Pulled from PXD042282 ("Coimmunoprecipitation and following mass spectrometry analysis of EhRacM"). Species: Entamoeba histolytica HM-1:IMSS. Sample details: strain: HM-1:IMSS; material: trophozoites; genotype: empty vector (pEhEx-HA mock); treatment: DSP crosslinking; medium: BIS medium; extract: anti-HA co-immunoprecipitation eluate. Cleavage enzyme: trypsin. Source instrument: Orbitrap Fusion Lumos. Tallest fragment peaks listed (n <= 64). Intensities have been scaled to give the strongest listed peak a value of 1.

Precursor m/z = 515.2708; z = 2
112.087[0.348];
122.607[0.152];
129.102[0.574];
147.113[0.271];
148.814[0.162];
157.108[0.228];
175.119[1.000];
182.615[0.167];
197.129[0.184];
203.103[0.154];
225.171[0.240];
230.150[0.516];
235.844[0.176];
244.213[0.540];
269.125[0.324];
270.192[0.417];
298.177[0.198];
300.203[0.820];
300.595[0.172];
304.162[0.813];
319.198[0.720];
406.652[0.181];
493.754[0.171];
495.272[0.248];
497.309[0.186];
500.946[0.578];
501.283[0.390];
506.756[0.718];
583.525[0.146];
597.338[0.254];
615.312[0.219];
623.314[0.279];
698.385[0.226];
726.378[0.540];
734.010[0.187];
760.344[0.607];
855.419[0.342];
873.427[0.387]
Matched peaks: 112.087: immonium R-NH3, 157.108: y1-H2O, 175.119: y1, 270.192: b2, 304.162: y2, 506.756: prec-NH3 2+, 597.338: b5, 698.385: a6, 726.378: b6, 760.344: y6, 855.419: b7, 873.427: y7
Putative peptide: RLPTEEER (confidence 99%)
Modified residues: none
Formula: C42H72N14O16
Monoisotopic mass: 1028.5251 Da
Mass error: +1.9 ppm
Backbone bonds with an ion: 5 of 7
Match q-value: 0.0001
Protein: Uncharacterized protein (EHI_082540, C4M6A5)
Neutral mass: 1028.527 Da
Order not shown by the fragments: P3-E5